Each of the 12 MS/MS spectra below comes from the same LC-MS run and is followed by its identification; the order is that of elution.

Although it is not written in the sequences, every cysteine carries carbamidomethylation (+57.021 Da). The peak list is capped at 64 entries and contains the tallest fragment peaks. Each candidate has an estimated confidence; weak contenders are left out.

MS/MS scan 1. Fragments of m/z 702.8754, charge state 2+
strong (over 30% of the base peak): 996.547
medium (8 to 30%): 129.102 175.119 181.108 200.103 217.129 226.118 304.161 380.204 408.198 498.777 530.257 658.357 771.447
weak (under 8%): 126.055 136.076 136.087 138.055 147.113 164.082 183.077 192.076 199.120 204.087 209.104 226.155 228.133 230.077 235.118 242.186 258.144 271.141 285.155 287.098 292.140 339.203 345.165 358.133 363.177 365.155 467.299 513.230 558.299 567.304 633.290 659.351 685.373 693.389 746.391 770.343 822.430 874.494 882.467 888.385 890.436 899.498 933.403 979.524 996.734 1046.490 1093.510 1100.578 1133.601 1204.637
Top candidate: AQAHPQLKPEER picked at isotope +1 [99%]
Elemental formula: C60H98N20O19; Backbone bonds with an ion: 9 of 11
Annotated peaks:
| m/z | ion |
|---|---|
| 175.119 | y1 |
| 181.108 | AH-CO internal |
| 183.077 | b2-NH3 |
| 200.103 | b2 |
| 209.104 | AH internal |
| 226.118 | PQ internal |
| 226.155 | KP internal |
| 235.118 | HP internal |
| 242.186 | LK internal |
| 271.141 | b3 |
| 304.161 | y2 |
| 339.203 | PQL internal |
| 363.177 | HPQ internal |
| 380.204 | a4 |
| 408.198 | b4 |
| 467.299 | PQLK internal |
| 498.777 | y8(2+) |
| 513.230 | y4-NH3 |
| 530.257 | y4 |
| 558.299 | y9-H2O(2+) |
| 567.304 | y9(2+) |
| 658.357 | y5 |
| 693.389 | PQLKPE internal |
| 746.391 | b7 |
| 771.447 | y6 |
| 874.494 | b8 |
| 882.467 | y7-NH3 |
| 899.498 | y7 |
| 979.524 | y8-NH3 |
| 996.547 | y8 |
| 1100.578 | b10 |
| 1133.601 | y9 |
| 1204.637 | y10 |

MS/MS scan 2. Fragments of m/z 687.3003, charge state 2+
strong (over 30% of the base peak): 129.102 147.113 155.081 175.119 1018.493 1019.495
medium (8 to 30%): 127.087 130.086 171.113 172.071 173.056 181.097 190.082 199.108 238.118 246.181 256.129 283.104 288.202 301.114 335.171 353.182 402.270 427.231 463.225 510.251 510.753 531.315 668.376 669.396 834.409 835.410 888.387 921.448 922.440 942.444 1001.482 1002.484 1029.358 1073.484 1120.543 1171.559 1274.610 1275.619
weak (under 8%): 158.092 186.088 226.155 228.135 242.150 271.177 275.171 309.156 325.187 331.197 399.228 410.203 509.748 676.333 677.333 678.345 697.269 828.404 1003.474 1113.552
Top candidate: N(deam)GQMNCHEGVVK [95%]
Elemental formula: C54H88N18O20S2; Error: -0.2 ppm; Backbone bonds with an ion: 10 of 11
Annotated peaks:
| m/z | ion |
|---|---|
| 129.102 | y1-H2O |
| 130.086 | y1-NH3 |
| 147.113 | y1 |
| 173.056 | b2 |
| 246.181 | y2 |
| 283.104 | b3-H2O |
| 301.114 | b3 |
| 402.270 | y4 |
| 531.315 | y5 |
| 668.376 | y6 |
| 828.404 | y7 |
| 942.444 | y8 |
| 1029.358 | b9 |
| 1073.484 | y9 |

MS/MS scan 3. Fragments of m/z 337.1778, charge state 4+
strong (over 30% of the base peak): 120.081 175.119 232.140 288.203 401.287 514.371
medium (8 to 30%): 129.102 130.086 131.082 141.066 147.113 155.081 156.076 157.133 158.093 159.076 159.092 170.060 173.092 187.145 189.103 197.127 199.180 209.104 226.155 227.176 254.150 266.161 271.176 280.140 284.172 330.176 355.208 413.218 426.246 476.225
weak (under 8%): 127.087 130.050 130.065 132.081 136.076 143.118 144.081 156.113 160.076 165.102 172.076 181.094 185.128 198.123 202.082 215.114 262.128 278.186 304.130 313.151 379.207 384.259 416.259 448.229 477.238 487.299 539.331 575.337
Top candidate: KSNFEEALAAHK picked at isotope +1 [98%]
Elemental formula: C59H93N17O19; Backbone bonds with an ion: 6 of 11
Annotated peaks:
| m/z | ion |
|---|---|
| 120.081 | imm(F) |
| 129.102 | y1-H2O |
| 130.086 | y1-NH3 |
| 147.113 | y1 |
| 198.123 | b2-H2O |
| 266.161 | y2-H2O |
| 284.172 | y2 |
| 313.151 | b3-NH3 |
| 330.176 | b3 |
| 355.208 | y3 |
| 426.246 | y4 |
| 539.331 | y5 |

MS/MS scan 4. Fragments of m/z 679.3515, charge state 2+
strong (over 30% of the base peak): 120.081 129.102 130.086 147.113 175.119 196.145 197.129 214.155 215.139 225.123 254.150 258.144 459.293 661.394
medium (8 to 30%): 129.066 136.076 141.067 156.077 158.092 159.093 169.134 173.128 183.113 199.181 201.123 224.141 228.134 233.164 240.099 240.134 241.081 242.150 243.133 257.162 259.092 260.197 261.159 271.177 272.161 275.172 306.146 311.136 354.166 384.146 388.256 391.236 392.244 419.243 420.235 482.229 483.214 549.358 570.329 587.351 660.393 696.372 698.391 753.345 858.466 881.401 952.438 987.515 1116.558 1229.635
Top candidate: QLEEE(me)QQALQK [90%]
Elemental formula: C57H96N16O22; Error: -0.0 ppm; Backbone bonds with an ion: 9 of 10
Annotated peaks:
| m/z | ion |
|---|---|
| 129.102 | y1-H2O |
| 130.086 | y1-NH3 |
| 147.113 | y1 |
| 214.155 | a2 |
| 224.141 | b2-H2O |
| 225.123 | b2-NH3 |
| 242.150 | b2 |
| 257.162 | y2-H2O |
| 258.144 | y2-NH3 |
| 275.172 | y2 |
| 354.166 | b3-NH3 |
| 388.256 | y3 |
| 459.293 | y4 |
| 482.229 | b4-H2O |
| 483.214 | b4-NH3 |
| 570.329 | y5-NH3 |
| 587.351 | y5 |
| 753.345 | b6-H2O |
| 858.466 | y7 |
| 881.401 | b7-H2O |
| 952.438 | b8-H2O |
| 987.515 | y8 |
| 1116.558 | y9 |
| 1229.635 | y10 |

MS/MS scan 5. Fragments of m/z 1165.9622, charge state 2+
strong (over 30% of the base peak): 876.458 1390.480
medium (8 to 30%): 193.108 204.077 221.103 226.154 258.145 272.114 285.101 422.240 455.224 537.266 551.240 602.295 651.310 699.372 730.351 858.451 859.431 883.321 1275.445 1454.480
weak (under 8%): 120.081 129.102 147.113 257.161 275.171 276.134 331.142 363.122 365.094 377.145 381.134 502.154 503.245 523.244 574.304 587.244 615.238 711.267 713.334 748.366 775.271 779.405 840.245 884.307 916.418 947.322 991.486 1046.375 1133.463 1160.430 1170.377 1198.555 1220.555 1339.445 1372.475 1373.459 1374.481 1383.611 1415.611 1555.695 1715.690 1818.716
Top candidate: HM(ox)CGLCGDYNDDPKNDFQK picked at isotope +1 [98%]
Elemental formula: C95H140N28O35S3; Backbone bonds with an ion: 14 of 18
Annotated peaks:
| m/z | ion |
|---|---|
| 120.081 | imm(F) |
| 129.102 | y1-H2O |
| 147.113 | y1 |
| 221.103 | b2-CH4SO |
| 226.154 | PK internal |
| 257.161 | y2-H2O |
| 258.145 | y2-NH3 |
| 275.171 | y2 |
| 276.134 | FQ internal |
| 285.101 | b2 |
| 331.142 | CGL internal |
| 365.094 | M(ox)CG internal |
| 377.145 | NDF internal |
| 381.134 | b3-CH4SO |
| 422.240 | y3 |
| 455.224 | DPKN internal |
| 502.154 | b4 |
| 537.266 | y4 |
| 551.240 | b5-CH4SO |
| 587.244 | a5 |
| 602.295 | PKNDF internal |
| 615.238 | b5 |
| 651.310 | y5 |
| 711.267 | b6-CH4SO |
| 730.351 | PKNDFQ internal |
| 775.271 | b6 |
| 779.405 | y6 |
| 858.451 | y7-H2O |
| 859.431 | y7-NH3 |
| 876.458 | y7 |
| 883.321 | b8-CH4SO |
| 947.322 | b8 |
| 991.486 | y8 |
| 1046.375 | b9-CH4SO |
| 1133.463 | p-CH4SO(2+) |
| 1160.430 | b10-CH4SO |
| 1220.555 | y10 |
| 1275.445 | b11-CH4SO |
| 1339.445 | b11 |
| 1383.611 | y11 |
| 1390.480 | b12-CH4SO |
| 1454.480 | b12 |
| 1715.690 | y14 |

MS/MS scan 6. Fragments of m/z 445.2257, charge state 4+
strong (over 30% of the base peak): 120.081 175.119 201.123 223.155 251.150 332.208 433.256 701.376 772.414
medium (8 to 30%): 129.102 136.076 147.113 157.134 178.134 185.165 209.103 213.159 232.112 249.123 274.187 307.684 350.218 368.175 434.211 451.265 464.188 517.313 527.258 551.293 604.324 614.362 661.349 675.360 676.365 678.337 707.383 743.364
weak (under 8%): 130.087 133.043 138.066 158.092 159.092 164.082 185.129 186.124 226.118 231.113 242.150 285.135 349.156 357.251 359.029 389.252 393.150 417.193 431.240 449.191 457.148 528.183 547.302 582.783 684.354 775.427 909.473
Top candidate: HLVTVN(deam)GM(ox)HAPGLCVR [90%]
Elemental formula: C75H124N24O22S2; Error: -1.5 ppm; Backbone bonds with an ion: 10 of 15
Annotated peaks:
| m/z | ion |
|---|---|
| 133.043 | imm(C(cam)) |
| 158.092 | y1-NH3 |
| 175.119 | y1 |
| 185.165 | LV-CO internal |
| 201.123 | VT internal |
| 209.103 | HA internal |
| 213.159 | LV internal |
| 223.155 | a2 |
| 226.118 | APG internal |
| 251.150 | b2 |
| 274.187 | y2 |
| 332.208 | b3-H2O |
| 350.218 | b3 |
| 417.193 | y3-NH3 |
| 433.256 | b4-H2O |
| 451.265 | b4 |
| 457.148 | N(deam)GM(ox)H internal |
| 547.302 | y4 |
| 604.324 | y5 |
| 684.354 | y6-NH3 |
| 701.376 | y6 |
| 772.414 | y7 |
| 909.473 | y8 |

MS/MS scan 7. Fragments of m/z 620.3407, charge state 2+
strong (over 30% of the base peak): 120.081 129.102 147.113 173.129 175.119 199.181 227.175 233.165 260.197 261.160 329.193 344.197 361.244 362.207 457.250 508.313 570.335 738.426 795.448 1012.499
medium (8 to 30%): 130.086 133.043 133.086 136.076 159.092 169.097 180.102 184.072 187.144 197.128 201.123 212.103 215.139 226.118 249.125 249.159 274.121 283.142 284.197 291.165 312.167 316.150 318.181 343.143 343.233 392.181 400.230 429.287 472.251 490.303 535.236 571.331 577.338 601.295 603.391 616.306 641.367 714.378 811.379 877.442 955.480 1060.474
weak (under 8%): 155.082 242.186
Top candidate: LLGCGPALGAPGR picked at isotope +1 [99%]
Elemental formula: C53H91N17O15S; Backbone bonds with an ion: 10 of 12
Annotated peaks:
| m/z | ion |
|---|---|
| 133.043 | imm(C(cam)) |
| 175.119 | y1 |
| 199.181 | a2 |
| 226.118 | GPA internal |
| 227.175 | b2 |
| 283.142 | GAPG internal |
| 284.197 | b3 |
| 312.167 | y3-NH3 |
| 329.193 | y3 |
| 400.230 | y4 |
| 457.250 | y5 |
| 570.335 | y6 |
| 641.367 | y7 |
| 738.426 | y8 |
| 795.448 | y9 |
| 955.480 | y10 |
| 1012.499 | y11 |

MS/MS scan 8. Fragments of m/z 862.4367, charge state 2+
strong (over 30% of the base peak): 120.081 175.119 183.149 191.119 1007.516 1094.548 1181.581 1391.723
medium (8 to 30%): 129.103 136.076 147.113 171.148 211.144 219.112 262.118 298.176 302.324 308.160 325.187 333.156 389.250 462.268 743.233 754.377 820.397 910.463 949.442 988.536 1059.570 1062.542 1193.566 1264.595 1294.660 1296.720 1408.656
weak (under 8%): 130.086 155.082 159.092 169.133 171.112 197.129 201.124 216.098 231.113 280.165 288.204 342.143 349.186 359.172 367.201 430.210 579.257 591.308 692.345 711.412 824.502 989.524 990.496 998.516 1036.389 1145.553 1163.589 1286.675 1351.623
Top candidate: AFNPISSPGVYELSSR [99%]
Elemental formula: C77H118N20O25; Error: +0.7 ppm; Backbone bonds with an ion: 12 of 15; Specificity: one end was not made by the enzyme
Annotated peaks:
| m/z | ion |
|---|---|
| 120.081 | imm(F) |
| 136.076 | imm(Y) |
| 155.082 | PG internal |
| 175.119 | y1 |
| 183.149 | PI-CO internal |
| 191.119 | a2 |
| 201.124 | IS internal |
| 211.144 | PI internal |
| 219.112 | b2 |
| 262.118 | FN internal |
| 280.165 | PIS-H2O internal |
| 298.176 | PIS internal |
| 325.187 | NPI internal |
| 333.156 | b3 |
| 349.186 | y3 |
| 359.172 | FNP internal |
| 430.210 | b4 |
| 462.268 | y4 |
| 591.308 | y5 |
| 754.377 | y6 |
| 910.463 | y8 |
| 990.496 | y9-NH3 |
| 1007.516 | y9 |
| 1094.548 | y10 |
| 1163.589 | y11-H2O |
| 1181.581 | y11 |
| 1294.660 | y12 |
| 1391.723 | y13 |

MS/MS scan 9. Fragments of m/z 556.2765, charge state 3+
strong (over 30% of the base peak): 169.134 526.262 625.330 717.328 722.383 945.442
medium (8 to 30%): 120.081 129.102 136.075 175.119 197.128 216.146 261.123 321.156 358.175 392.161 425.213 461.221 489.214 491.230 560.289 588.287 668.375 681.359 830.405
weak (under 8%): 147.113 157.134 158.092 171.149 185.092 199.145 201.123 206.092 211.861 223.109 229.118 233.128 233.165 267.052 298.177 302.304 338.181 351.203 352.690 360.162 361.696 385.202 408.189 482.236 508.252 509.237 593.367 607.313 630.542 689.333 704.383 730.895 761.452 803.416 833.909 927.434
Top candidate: PPYMVELDPVTSYR [99%]
Elemental formula: C76H115N17O23S; Error: +0.3 ppm; Backbone bonds with an ion: 11 of 13; Specificity: one end was not made by the enzyme
Annotated peaks:
| m/z | ion |
|---|---|
| 136.075 | imm(Y) |
| 158.092 | y1-NH3 |
| 169.134 | PV-CO internal |
| 175.119 | y1 |
| 197.128 | PV internal |
| 201.123 | VT internal |
| 229.118 | VE internal |
| 233.128 | PY-CO internal |
| 261.123 | PY internal |
| 298.177 | PVT internal |
| 321.156 | y2-NH3 |
| 338.181 | y2 |
| 352.690 | y6-H2O(2+) |
| 358.175 | b3 |
| 361.696 | y6(2+) |
| 392.161 | PYM internal |
| 408.189 | y3-NH3 |
| 425.213 | y3 |
| 461.221 | a4 |
| 489.214 | b4 |
| 491.230 | PYMV internal |
| 508.252 | y4-H2O |
| 509.237 | y4-NH3 |
| 526.262 | y4 |
| 560.289 | a5 |
| 588.287 | b5 |
| 607.313 | y5-H2O |
| 625.330 | y5 |
| 689.333 | a6 |
| 704.383 | y6-H2O |
| 717.328 | b6 |
| 722.383 | y6 |
| 830.405 | b7 |
| 833.909 | p(2+) |
| 927.434 | b8-H2O |
| 945.442 | b8 |

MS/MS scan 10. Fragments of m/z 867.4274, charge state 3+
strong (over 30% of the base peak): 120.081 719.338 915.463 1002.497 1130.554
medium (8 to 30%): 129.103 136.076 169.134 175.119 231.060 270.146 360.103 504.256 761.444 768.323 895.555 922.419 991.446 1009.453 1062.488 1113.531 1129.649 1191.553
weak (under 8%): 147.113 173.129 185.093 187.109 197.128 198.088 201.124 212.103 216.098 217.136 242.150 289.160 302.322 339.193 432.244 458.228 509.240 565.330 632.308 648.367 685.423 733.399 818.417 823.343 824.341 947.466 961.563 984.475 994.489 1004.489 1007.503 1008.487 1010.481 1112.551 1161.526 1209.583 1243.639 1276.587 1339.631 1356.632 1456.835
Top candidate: KDDVSYDVSISFLQSPVSQNTGGR picked at isotope +1 [99%]
Elemental formula: C111H175N31O41; Backbone bonds with an ion: 15 of 23
Annotated peaks:
| m/z | ion |
|---|---|
| 120.081 | imm(F) |
| 136.076 | imm(Y) |
| 169.134 | PV-CO internal |
| 173.129 | SI-CO internal |
| 175.119 | y1 |
| 185.093 | SP internal |
| 187.109 | VS internal |
| 197.128 | PV internal |
| 198.088 | QS-H2O internal |
| 201.124 | SI internal |
| 216.098 | QS internal |
| 231.060 | DD internal |
| 242.150 | LQ internal |
| 289.160 | y3 |
| 458.228 | b4 |
| 504.256 | y5 |
| 632.308 | y6 |
| 719.338 | y7 |
| 818.417 | y8 |
| 823.343 | b7 |
| 824.341 | b7 iso1 |
| 915.463 | y9 |
| 922.419 | b8 |
| 984.475 | b18(2+) |
| 991.446 | b9-H2O |
| 1002.497 | y10 |
| 1009.453 | b9 |
| 1112.551 | y11-H2O |
| 1113.531 | y11-NH3 |
| 1130.554 | y11 |
| 1191.553 | b11-H2O |
| 1209.583 | b11 |
| 1243.639 | y12 |
| 1339.631 | b12-NH3 |
| 1356.632 | b12 |

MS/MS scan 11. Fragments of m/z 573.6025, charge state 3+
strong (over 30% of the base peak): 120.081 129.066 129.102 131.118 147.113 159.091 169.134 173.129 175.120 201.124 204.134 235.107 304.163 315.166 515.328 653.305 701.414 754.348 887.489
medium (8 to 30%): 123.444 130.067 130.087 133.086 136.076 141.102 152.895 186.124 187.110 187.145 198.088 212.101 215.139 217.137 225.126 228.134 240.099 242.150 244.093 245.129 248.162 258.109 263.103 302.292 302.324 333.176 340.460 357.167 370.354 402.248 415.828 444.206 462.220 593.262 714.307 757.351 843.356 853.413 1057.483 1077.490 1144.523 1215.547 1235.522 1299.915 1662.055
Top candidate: LQDFASTIEVMEEGK with a sodium ion in place of a proton (+21.982 Da); the site is not settled [90%]
Annotated peaks:
| m/z | ion |
|---|---|
| 120.081 | imm(F) |
| 129.102 | y1-H2O |
| 130.087 | y1-NH3 |
| 147.113 | y1 |
| 186.124 | y2-H2O |
| 187.110 | y2-NH3 |
| 204.134 | y2 |
| 225.126 | b2-NH3 |
| 242.150 | b2 |
| 315.166 | y3-H2O |
| 333.176 | y3 |
| 444.206 | y4-H2O |
| 462.220 | y4 |
| 593.262 | y5 |
| 843.356 | y7 |
| 1057.483 | y9 |
| 1144.523 | y10 |
| 1215.547 | y11 |

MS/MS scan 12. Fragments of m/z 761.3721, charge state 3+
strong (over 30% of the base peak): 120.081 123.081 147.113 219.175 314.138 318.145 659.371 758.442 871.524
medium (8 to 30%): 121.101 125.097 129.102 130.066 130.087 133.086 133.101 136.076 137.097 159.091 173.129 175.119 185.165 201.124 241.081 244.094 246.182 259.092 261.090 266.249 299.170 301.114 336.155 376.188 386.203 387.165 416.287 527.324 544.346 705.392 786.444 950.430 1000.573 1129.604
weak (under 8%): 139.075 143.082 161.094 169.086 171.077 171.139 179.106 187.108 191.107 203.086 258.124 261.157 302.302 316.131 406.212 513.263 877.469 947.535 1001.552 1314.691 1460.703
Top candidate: STFLDAWEAMEELVDQGLVK picked at isotope +1 [99%]
Elemental formula: C102H157N23O34S; Backbone bonds with an ion: 11 of 19
Annotated peaks:
| m/z | ion |
|---|---|
| 120.081 | imm(F) |
| 129.102 | y1-H2O |
| 130.087 | y1-NH3 |
| 147.113 | y1 |
| 159.091 | imm(W) |
| 161.094 | a2 |
| 171.077 | b2-H2O |
| 203.086 | AM internal |
| 241.081 | EE-H2O internal |
| 244.094 | DQ internal |
| 246.182 | y2 |
| 258.124 | AW internal |
| 259.092 | EE internal |
| 261.090 | ME internal |
| 261.157 | FL internal |
| 299.170 | QGL internal |
| 301.114 | DQG internal |
| 316.131 | WE internal |
| 318.145 | b3-H2O |
| 336.155 | b3 |
| 376.188 | FLD internal |
| 387.165 | AWE internal |
| 416.287 | y4 |
| 527.324 | y5-NH3 |
| 544.346 | y5 |
| 659.371 | y6 |
| 758.442 | y7 |
| 871.524 | y8 |
| 950.430 | b8 |
| 1000.573 | y9 |
| 1129.604 | y10 |

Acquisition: Species of origin: Mus musculus. Conditions of this sample: material: prostate; treatment: untreated; time: 8 weeks. Peptides were produced with trypsin as the protease. Instrument used: Q Exactive. Fragmentation used: HCD.